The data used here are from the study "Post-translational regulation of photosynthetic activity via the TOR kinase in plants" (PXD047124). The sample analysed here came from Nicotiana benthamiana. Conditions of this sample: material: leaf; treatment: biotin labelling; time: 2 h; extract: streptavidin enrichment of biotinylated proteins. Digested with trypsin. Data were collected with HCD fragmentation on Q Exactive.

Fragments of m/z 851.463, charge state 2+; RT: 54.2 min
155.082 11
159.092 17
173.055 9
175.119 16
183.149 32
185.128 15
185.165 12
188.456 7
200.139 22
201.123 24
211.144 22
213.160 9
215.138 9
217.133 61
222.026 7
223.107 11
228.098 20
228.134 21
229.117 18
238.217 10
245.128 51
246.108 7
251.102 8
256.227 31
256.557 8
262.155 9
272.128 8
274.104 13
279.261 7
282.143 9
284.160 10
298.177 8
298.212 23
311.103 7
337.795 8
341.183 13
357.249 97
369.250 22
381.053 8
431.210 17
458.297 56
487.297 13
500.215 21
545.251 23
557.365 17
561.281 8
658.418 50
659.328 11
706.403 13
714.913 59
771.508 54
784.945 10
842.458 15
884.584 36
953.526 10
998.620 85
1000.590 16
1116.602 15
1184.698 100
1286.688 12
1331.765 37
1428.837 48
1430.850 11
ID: unassigned